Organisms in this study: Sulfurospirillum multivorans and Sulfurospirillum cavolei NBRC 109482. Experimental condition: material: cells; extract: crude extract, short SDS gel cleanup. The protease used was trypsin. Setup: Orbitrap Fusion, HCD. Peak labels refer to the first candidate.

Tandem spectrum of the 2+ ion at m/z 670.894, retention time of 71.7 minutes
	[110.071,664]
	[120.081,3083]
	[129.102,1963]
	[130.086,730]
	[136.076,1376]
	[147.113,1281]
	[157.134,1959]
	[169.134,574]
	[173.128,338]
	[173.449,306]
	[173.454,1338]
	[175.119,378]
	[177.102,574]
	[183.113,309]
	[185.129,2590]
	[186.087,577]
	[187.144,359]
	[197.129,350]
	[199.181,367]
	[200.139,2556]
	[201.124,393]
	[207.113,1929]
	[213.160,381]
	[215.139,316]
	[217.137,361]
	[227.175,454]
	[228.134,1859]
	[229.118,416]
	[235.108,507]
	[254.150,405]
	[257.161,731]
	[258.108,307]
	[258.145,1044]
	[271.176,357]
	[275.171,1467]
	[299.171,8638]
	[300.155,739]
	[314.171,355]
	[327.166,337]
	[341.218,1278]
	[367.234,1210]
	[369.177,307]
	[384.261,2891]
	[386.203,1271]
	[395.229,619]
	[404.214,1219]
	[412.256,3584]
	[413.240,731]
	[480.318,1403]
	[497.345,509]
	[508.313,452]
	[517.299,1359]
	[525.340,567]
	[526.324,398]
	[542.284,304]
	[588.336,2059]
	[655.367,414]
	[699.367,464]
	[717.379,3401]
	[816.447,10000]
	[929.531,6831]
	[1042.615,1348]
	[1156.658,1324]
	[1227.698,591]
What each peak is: y1 at 147.113; y2 at 275.171; y3 at 404.214; y4 at 517.299; y5 at 588.336; y6 at 717.379; y7 at 816.447; y8 at 929.531; y9 at 1042.615; y10 at 1156.658; y11 at 1227.698; b2 at 185.129; b3 at 299.171; b4 at 412.256; b5 at 525.340; y1-18 at 129.102; y1-17 at 130.086; y2-18 at 257.161; y2-17 at 258.145; y3-18 at 386.203; y6-18 at 699.367; b4-17 at 395.229; b5-17 at 508.313; a2 at 157.134; a3 at 271.176; a4 at 384.261; a5 at 497.345; int AN at 186.087; int LI-28 at 199.181; int NL-28 at 200.139; int VE-28 at 201.124; int IV at 213.160; int LI at 227.175; int NL at 228.134; int VE at 229.118; int EQ at 258.108; int VEA at 300.155; int EAL at 314.171; int NLI at 341.218; int IVEA at 413.240
Possible sequences: {"LANLIVEALEQK": 0.99}
Mods: none
Calculated monoisotopic mass: 1339.7711 Da
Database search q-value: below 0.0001
Neutral mass: 1339.773 Da
Residues the ladder does not order: none